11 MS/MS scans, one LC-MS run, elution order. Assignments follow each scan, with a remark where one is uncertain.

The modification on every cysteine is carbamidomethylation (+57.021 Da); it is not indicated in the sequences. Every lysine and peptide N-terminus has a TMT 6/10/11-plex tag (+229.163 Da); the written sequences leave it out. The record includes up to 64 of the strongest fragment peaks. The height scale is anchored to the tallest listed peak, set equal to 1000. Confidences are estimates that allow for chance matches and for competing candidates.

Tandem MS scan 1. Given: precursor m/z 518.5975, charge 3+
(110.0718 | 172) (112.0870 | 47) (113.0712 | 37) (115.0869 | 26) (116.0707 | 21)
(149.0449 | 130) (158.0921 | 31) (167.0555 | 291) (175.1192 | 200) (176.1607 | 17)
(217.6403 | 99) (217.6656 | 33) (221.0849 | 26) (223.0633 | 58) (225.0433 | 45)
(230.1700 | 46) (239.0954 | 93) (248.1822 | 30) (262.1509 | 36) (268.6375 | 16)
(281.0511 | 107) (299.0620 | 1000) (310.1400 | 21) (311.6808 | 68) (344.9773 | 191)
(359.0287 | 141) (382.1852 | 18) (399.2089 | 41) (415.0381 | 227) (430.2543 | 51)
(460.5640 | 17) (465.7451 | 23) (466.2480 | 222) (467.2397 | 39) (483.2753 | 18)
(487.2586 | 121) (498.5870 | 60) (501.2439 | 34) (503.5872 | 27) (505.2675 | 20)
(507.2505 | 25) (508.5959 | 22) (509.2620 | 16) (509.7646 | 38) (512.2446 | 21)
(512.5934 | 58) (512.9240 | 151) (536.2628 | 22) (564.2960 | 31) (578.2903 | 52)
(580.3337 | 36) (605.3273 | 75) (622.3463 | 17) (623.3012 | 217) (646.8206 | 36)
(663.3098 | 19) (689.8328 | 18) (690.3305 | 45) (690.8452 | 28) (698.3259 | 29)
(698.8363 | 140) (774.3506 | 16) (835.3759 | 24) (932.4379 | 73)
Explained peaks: none made
Potential peptides: no reliable match

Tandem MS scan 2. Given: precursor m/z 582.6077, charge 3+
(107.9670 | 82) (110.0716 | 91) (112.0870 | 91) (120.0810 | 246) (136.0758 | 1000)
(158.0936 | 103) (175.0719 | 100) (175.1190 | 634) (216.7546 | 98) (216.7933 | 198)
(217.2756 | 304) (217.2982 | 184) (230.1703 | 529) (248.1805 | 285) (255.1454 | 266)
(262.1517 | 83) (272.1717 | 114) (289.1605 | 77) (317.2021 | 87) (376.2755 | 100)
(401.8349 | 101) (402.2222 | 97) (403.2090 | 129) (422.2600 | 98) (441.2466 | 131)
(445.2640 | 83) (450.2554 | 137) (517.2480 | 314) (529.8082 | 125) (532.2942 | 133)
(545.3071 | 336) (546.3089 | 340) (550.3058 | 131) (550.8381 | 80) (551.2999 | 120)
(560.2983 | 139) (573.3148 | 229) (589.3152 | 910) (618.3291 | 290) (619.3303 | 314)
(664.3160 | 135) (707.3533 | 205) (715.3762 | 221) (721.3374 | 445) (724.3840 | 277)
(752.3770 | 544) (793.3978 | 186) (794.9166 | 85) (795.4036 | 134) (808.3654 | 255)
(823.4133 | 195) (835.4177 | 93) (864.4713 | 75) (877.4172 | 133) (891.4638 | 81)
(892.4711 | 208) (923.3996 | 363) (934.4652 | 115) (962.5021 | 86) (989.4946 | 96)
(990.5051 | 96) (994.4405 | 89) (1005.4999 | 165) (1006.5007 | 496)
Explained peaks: 112.0870 -> Imm-R-17, 120.0810 -> Imm-F, 136.0758 -> Imm-Y, 158.0936 -> y1-17, 175.0719 -> internal-SS, 175.1190 -> y1, 230.1703 -> tag ion, 289.1605 -> y2, 403.2090 -> y3, 445.2640 -> b2, 517.2480 -> y4, 532.2942 -> b3, 589.3152 -> b4, 664.3160 -> y5, 721.3374 -> y6, 724.3840 -> a5, 752.3770 -> b5, 808.3654 -> y7, 823.4133 -> b6, 923.3996 -> y8, 994.4405 -> y9
Potential peptides:
1. QSSGYAN[+0.9840]SGFNNNR: 90%

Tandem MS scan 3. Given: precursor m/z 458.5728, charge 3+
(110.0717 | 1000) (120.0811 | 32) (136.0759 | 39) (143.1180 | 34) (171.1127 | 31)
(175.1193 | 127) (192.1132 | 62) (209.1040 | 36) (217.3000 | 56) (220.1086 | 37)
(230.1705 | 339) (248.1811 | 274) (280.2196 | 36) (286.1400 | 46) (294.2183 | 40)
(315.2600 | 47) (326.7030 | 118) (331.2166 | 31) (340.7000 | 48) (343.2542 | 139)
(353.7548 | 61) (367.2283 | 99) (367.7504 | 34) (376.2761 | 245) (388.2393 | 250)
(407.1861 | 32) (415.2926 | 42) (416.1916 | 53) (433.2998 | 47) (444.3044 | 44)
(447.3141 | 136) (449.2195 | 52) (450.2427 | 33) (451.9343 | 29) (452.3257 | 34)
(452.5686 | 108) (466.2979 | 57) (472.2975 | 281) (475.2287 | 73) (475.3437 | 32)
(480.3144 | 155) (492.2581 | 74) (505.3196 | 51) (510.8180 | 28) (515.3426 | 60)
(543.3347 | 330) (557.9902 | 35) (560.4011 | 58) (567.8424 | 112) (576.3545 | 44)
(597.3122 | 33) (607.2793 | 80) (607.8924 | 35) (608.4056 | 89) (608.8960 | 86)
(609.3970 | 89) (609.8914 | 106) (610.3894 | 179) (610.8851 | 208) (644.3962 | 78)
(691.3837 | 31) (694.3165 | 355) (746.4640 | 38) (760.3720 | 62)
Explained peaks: 110.0717 -> Imm-H, 175.1193 -> y1, 209.1040 -> internal-AH, 230.1705 -> tag ion, 315.2600 -> a1, 340.7000 -> b4^2+, 343.2542 -> b1, 407.1861 -> y6-18^2+, 416.1916 -> y6^2+, 444.3044 -> a2, 452.5686 -> precursor-18^3+, 472.2975 -> b2, 475.2287 -> y3-17, 492.2581 -> y3, 515.3426 -> a3, 543.3347 -> b3, 607.2793 -> y4, 694.3165 -> y5
Potential peptides:
1. LEAHSDW[+31.9898]VR: 90%
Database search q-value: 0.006

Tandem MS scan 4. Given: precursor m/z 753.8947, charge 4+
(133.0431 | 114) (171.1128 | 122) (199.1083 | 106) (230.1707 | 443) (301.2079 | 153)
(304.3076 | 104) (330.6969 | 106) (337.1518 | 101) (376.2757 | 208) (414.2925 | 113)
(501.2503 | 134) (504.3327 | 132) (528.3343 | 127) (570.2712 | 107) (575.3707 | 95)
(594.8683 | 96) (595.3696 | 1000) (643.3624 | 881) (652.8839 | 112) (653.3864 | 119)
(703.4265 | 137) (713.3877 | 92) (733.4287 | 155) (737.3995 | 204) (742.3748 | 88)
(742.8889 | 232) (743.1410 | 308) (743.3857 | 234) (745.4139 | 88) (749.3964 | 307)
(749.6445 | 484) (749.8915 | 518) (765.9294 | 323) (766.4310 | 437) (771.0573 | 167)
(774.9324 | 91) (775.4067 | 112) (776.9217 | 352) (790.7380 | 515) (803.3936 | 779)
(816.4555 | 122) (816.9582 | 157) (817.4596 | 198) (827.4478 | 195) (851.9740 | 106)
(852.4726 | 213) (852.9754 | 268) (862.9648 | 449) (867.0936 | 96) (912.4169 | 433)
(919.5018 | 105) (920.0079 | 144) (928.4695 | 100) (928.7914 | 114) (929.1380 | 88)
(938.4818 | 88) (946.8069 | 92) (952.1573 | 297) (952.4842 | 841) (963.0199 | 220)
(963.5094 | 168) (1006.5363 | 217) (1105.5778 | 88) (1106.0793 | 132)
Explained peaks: 133.0431 -> Imm-C(cam), 171.1128 -> internal-PT-28, 199.1083 -> internal-PT, 230.1707 -> tag ion, 301.2079 -> b1, 376.2757 -> y1, 414.2925 -> b2, 504.3327 -> y2, 528.3343 -> b3, 575.3707 -> y3, 595.3696 -> y6^2+, 643.3624 -> b4, 652.8839 -> y7^2+, 653.3864 -> y7^2+ isotope, 703.4265 -> y4, 737.3995 -> y16^3+, 749.3964 -> precursor-18^4+, 749.6445 -> precursor-17^4+, 749.8915 -> precursor-17^4+ isotope, 776.9217 -> y9^2+, 790.7380 -> y17^3+, 803.3936 -> b5, 827.4478 -> y10^2+, 862.9648 -> y11^2+, 867.0936 -> y19^3+, 919.5018 -> y12^2+, 920.0079 -> y12^2+ isotope, 963.0199 -> y13^2+, 1006.5363 -> y14^2+, 1105.5778 -> y16^2+, 1106.0793 -> y16^2+ isotope
Potential peptides:
1. AINDCPTSSLATPEDKEQAQK with a sodium ion in place of a proton (+21.982 Da); the site is not settled: 90%

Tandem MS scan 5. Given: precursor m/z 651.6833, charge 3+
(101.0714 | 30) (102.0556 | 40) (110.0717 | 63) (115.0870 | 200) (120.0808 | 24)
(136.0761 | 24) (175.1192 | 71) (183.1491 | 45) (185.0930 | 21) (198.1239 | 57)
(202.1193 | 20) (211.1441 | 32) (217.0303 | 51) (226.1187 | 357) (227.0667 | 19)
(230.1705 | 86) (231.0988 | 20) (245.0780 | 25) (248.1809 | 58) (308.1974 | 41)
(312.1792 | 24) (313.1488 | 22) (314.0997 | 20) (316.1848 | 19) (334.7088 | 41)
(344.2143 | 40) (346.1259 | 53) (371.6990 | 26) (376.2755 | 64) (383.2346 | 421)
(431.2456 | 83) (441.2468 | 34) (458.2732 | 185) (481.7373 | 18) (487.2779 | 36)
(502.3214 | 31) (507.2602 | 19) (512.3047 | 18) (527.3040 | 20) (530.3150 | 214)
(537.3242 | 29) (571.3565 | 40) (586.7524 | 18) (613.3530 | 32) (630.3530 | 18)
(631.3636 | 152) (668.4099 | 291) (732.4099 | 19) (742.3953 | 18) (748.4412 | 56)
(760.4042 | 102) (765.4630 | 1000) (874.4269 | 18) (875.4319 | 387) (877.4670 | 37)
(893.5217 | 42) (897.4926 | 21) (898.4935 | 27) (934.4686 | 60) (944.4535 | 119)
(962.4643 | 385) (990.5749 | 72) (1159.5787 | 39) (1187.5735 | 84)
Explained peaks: 101.0714 -> Imm-Q, 102.0556 -> Imm-E, 175.1192 -> y1, 183.1491 -> internal-PL-28, 185.0930 -> internal-SP, 198.1239 -> internal-PQ-28, 211.1441 -> internal-PL, 226.1187 -> internal-PQ, 227.0667 -> internal-ED-18, 230.1705 -> tag ion, 231.0988 -> internal-TE, 245.0780 -> internal-ED, 308.1974 -> internal-PPL, 313.1488 -> internal-SPQ, 334.7088 -> y6^2+, 344.2143 -> b1, 346.1259 -> internal-TED, 383.2346 -> y7^2+, 431.2456 -> b2, 441.2468 -> y4-17, 458.2732 -> y4, 487.2779 -> y9-17^2+, 502.3214 -> a3, 512.3047 -> b3-18, 530.3150 -> b3, 571.3565 -> y5, 613.3530 -> b4-18, 631.3636 -> b4, 668.4099 -> y6, 732.4099 -> a5, 742.3953 -> b5-18, 748.4412 -> y7-17, 760.4042 -> b5, 765.4630 -> y7, 875.4319 -> b6, 893.5217 -> y8, 934.4686 -> a7, 944.4535 -> b7-18, 962.4643 -> b7, 990.5749 -> y9, 1159.5787 -> a9, 1187.5735 -> b9
Potential peptides:
1. NSVTEDSPQPPLPSVR selected as M+1: 99%
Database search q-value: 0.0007

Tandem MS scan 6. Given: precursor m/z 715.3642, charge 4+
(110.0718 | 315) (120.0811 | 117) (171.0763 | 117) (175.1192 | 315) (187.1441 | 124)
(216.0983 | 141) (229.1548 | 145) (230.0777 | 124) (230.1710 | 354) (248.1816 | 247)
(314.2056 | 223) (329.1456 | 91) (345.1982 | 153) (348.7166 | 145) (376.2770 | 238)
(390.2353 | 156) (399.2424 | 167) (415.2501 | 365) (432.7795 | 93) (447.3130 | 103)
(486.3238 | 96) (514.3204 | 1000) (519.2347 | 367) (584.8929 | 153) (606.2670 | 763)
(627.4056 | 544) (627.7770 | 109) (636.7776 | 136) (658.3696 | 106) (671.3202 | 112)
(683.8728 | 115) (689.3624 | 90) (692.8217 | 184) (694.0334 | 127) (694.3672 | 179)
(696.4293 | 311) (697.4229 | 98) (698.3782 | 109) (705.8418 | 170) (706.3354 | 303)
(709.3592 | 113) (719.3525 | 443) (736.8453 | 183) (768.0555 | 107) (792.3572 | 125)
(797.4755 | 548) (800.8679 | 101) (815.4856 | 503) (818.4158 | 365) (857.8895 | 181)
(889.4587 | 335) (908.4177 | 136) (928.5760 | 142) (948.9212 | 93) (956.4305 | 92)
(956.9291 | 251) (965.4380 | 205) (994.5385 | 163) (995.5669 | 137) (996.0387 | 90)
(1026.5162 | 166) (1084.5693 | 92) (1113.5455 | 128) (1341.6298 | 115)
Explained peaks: 110.0718 -> Imm-H, 175.1192 -> y1, 216.0983 -> internal-NT, 230.1710 -> tag ion, 415.2501 -> b2, 486.3238 -> a3, 514.3204 -> b3, 519.2347 -> y4, 606.2670 -> y5, 627.4056 -> b4, 671.3202 -> y12^2+, 696.4293 -> b5-18, 719.3525 -> y6, 736.8453 -> y13^2+, 792.3572 -> y14-17^2+, 797.4755 -> b6-18, 800.8679 -> y14^2+, 815.4856 -> b6, 818.4158 -> y7, 857.8895 -> y15^2+, 889.4587 -> y8, 908.4177 -> y16^2+, 928.5760 -> b7, 956.4305 -> y17-18^2+, 956.9291 -> y17-17^2+, 965.4380 -> y17^2+, 1026.5162 -> y9, 1113.5455 -> y10, 1341.6298 -> y12
Potential peptides:
1. GQVLSTINTNQMNNSHAVISPCSR selected as M+1: 99%
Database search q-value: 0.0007

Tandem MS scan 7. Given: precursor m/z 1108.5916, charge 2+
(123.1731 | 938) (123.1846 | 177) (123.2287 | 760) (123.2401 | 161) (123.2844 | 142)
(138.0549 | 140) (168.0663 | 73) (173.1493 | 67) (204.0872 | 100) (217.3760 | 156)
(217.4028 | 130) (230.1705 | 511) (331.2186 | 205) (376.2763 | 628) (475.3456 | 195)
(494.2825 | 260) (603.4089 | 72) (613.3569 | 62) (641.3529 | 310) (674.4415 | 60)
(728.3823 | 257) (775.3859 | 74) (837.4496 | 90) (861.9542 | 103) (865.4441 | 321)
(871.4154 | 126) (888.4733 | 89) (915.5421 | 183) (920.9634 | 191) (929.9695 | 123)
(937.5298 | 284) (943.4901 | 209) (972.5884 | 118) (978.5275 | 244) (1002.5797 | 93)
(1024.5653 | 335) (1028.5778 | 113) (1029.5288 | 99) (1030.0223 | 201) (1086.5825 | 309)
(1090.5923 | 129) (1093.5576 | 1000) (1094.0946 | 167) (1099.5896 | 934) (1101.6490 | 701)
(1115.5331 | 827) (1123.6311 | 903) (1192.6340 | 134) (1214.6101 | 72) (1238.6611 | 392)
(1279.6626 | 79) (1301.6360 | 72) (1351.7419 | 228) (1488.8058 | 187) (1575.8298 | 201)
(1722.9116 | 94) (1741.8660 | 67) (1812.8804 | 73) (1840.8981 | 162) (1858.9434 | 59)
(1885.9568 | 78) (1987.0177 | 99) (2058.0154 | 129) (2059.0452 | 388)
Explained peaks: 230.1705 -> tag ion, 331.2186 -> b1, 376.2763 -> y1, 475.3456 -> y2, 494.2825 -> b2, 603.4089 -> y3, 613.3569 -> a3, 641.3529 -> b3, 674.4415 -> y4, 728.3823 -> b4, 837.4496 -> a5, 861.9542 -> y14^2+, 865.4441 -> b5, 871.4154 -> b14^2+, 915.5421 -> y7, 920.9634 -> b15^2+, 943.4901 -> y15^2+, 978.5275 -> b6, 1002.5797 -> y8, 1099.5896 -> precursor-18^2+, 1101.6490 -> y9, 1115.5331 -> b7, 1214.6101 -> b8, 1238.6611 -> y10, 1301.6360 -> b9, 1351.7419 -> y11, 1488.8058 -> y12, 1575.8298 -> y13, 1722.9116 -> y14, 1741.8660 -> b14, 1840.8981 -> b15, 1885.9568 -> y15
Potential peptides:
1. TYFSHIDVSPGSAQVK with a sodium ion in place of a proton (+21.982 Da); the site is not settled: 90%

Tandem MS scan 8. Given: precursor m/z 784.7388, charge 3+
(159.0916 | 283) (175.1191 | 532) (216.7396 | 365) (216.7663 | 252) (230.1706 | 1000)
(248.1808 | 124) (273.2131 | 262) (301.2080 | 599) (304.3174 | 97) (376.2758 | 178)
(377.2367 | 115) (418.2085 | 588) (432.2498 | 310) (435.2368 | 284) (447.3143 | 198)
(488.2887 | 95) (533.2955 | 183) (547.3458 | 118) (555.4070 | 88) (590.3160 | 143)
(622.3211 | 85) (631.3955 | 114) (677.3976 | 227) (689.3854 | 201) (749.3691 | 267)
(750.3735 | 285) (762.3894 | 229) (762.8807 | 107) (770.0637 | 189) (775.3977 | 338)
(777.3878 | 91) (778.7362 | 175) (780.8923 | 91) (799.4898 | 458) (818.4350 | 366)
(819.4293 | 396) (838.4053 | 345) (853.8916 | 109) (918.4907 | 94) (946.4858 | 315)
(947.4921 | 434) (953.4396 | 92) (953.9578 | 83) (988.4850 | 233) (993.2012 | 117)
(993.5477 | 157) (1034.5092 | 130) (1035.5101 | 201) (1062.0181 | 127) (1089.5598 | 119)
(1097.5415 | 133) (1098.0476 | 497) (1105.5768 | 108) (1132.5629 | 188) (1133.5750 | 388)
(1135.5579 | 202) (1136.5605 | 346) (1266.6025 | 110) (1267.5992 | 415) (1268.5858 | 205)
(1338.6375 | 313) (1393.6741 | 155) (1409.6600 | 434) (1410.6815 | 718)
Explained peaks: 230.1706 -> tag ion, 376.2758 -> y1, 377.2367 -> b1, 447.3143 -> y2, 547.3458 -> b3, 677.3976 -> y4, 775.3977 -> y5-17, 778.7362 -> precursor-18^3+, 853.8916 -> y15^2+, 988.4850 -> y18^2+
Potential peptides:
1. FGIVTSSAGTGTTEDTEAK plus a sodium ion in place of a proton (+21.982 Da), site not determined: 30%

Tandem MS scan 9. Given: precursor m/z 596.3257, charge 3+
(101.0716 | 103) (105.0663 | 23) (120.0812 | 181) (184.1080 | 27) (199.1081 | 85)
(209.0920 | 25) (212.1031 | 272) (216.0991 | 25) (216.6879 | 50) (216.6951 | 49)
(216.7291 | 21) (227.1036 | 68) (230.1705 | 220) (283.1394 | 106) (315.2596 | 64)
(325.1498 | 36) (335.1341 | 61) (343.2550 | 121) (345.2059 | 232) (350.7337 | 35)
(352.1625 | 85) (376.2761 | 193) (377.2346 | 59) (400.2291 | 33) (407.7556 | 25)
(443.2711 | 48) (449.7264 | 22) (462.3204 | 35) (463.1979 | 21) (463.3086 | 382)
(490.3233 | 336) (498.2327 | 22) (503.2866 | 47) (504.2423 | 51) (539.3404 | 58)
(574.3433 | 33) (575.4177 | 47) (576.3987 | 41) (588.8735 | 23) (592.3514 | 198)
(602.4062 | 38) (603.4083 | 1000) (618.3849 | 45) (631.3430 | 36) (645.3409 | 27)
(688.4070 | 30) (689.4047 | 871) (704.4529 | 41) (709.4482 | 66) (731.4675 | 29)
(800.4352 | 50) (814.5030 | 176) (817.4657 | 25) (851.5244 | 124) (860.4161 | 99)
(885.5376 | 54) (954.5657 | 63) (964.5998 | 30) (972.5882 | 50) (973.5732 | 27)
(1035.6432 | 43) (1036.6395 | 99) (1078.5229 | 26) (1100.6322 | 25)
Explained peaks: 101.0716 -> Imm-Q, 120.0812 -> Imm-F, 230.1705 -> tag ion, 315.2596 -> a1, 343.2550 -> b1, 376.2761 -> y1, 503.2866 -> b2, 539.3404 -> y2, 631.3430 -> b3, 709.4482 -> y4, 860.4161 -> b5, 1078.5229 -> b7
Potential peptides:
1. LCQN[+0.9840]NFALGYK: 40%
2. LCQNN[+0.9840]FALGYK: 40%

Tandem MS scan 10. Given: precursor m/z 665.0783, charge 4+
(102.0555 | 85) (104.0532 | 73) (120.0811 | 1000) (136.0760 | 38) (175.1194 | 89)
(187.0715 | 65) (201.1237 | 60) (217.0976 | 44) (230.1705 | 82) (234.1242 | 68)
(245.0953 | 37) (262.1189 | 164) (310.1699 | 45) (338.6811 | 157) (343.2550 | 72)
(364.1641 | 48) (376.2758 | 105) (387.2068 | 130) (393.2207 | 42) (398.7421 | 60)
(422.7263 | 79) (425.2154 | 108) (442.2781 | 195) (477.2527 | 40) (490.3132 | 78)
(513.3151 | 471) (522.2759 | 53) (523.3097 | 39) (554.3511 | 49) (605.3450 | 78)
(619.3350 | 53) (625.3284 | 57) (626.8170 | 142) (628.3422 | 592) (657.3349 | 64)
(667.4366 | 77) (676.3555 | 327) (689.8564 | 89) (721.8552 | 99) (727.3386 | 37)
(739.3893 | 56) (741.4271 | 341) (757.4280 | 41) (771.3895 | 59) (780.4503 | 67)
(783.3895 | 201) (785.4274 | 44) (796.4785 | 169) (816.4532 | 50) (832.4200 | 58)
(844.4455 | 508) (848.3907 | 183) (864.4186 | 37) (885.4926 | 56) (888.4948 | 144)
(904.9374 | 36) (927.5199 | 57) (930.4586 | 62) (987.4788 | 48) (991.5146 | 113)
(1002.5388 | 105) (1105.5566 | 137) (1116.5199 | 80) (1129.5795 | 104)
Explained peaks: 102.0555 -> Imm-E, 104.0532 -> Imm-M, 120.0811 -> Imm-F, 136.0760 -> Imm-Y, 230.1705 -> tag ion, 262.1189 -> internal-FGG, 376.2758 -> y1, 490.3132 -> y2, 522.2759 -> b2, 605.3450 -> y3, 689.8564 -> y10-64^2+, 721.8552 -> y10^2+, 739.3893 -> y11-64^2+, 771.3895 -> y11^2+, 783.3895 -> b5, 832.4200 -> y13-64^2+, 864.4186 -> y13^2+, 930.4586 -> b6, 987.4788 -> b7, 1116.5199 -> b8
Potential peptides:
1. EYFGGFGEVESIELPM[+15.9949]DNK plus a sodium ion in place of a proton (+21.982 Da), site not determined: 70%
2. EYFGGFGEVESIELP[+15.9949]MDNK and a sodium ion in place of a proton (+21.982 Da), position not fixed by the fragments: 5%

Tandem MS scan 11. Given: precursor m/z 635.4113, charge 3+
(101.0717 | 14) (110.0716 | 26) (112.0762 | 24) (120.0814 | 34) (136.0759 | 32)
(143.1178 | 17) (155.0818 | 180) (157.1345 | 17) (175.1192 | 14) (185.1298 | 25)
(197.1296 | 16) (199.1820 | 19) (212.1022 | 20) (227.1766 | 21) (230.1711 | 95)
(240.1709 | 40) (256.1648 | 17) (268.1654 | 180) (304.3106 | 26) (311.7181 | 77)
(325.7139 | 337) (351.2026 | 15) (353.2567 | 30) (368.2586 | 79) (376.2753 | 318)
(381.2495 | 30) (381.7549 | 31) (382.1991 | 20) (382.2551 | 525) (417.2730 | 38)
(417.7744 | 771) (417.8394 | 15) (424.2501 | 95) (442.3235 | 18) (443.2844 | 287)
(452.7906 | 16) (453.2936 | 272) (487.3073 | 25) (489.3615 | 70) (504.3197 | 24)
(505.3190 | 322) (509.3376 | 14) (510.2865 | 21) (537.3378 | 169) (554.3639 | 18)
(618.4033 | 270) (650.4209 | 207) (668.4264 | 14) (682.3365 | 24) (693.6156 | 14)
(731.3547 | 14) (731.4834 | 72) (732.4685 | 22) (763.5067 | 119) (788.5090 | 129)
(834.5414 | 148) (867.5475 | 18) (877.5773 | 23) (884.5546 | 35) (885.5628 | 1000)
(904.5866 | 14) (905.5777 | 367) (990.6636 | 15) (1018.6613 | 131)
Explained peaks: 110.0716 -> Imm-H, 155.0818 -> internal-PG, 157.1345 -> internal-LA-28, 185.1298 -> internal-LA, 199.1820 -> internal-LL-28, 227.1766 -> internal-LL, 230.1711 -> tag ion, 256.1648 -> internal-LAA, 268.1654 -> internal-IPG, 325.7139 -> b4^2+, 376.2753 -> y1, 381.2495 -> internal-IPGL, 382.2551 -> b5^2+, 417.7744 -> b6^2+, 424.2501 -> b2, 443.2844 -> y6^2+, 453.2936 -> b7^2+, 487.3073 -> y2-18, 505.3190 -> y2, 509.3376 -> a3, 537.3378 -> b3, 618.4033 -> y3, 650.4209 -> b4, 731.4834 -> y4, 763.5067 -> b5, 788.5090 -> y5, 834.5414 -> b6, 867.5475 -> y6-18, 877.5773 -> a7, 885.5628 -> y6, 905.5777 -> b7, 990.6636 -> a8, 1018.6613 -> b8
Potential peptides:
1. GHLLLAAIPGLLEK selected as M+1: 99%
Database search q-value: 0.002

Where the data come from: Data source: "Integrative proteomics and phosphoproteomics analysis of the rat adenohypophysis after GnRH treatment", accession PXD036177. The sample is from Rattus norvegicus. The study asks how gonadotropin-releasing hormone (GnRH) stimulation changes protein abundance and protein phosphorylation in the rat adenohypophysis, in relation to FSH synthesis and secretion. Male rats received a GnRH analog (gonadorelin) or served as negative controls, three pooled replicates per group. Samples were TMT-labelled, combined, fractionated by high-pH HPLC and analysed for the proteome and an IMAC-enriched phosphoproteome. Sample details: material: adenohypophysis; multiplexed conditions: negative control and GnRH (gonadorelin) treated. Digestion was done with trypsin. Recorded with HCD fragmentation (instrument: Q Exactive HF).